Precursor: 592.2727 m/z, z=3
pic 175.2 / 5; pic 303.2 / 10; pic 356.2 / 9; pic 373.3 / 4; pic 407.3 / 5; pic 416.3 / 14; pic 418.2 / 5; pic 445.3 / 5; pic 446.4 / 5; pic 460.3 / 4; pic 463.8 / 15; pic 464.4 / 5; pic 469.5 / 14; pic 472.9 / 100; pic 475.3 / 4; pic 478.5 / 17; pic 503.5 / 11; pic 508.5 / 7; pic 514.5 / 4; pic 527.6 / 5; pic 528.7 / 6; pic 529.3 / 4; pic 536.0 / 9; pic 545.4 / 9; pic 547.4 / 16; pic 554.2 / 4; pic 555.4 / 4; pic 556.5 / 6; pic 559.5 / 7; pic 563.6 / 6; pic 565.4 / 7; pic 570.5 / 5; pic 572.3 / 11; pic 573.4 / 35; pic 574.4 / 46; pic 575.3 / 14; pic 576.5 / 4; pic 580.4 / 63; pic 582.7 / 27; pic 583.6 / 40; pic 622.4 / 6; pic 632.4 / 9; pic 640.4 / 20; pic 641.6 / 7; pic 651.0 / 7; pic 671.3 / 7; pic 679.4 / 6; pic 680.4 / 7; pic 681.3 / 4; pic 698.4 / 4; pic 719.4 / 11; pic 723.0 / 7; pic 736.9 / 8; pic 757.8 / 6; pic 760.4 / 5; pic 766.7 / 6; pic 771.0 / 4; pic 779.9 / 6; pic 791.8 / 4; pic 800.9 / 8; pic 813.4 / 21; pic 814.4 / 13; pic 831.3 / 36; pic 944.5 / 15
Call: DTNSGGGGGGAPQSSELQR
Confidence: confident
Modified residues: none
Elemental formula: C68H111N25O31
Monoisotopic mass: 1773.7878 Da
Share of listed intensity explained: 43%
Backbone bonds with an ion: 14 of 18
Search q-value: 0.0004
Order not shown by the fragments: D1-T2, P12-Q13
Peaks accounted for: y1 at 175.2; y2 at 303.2; y3 at 416.3; b4 at 418.2; y8^2+ at 472.9; b5 at 475.3; y9^2+ at 508.5; b13^2+ at 528.7; y4 at 545.4; y11^2+ at 565.4; b14^2+ or b7-17 at 572.3; y13^2+ at 622.4; y5 at 632.4; y14^2+ at 651.0; y15^2+ at 679.4; b16^2+ at 680.4; y6 at 719.4; y16^2+ at 723.0; b17^2+ at 736.9; b10 at 760.4; y17^2+ at 779.9; b18^2+ at 800.9; b11-18 at 813.4; b11-18 13C at 814.4; b11 at 831.3; y8 at 944.5

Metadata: The sample material stems from Magallana gigas. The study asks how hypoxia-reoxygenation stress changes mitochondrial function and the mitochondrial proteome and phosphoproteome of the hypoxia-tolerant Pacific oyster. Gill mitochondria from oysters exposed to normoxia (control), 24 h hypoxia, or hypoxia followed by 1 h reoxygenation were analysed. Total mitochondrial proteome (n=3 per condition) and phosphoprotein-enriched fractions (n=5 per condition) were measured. Conditions of this sample: material: gill mitochondria. Protein digestion was performed with trypsin. MS2 fragmentation method: CID. MS2 resolution: low (0.5 m/z tolerance).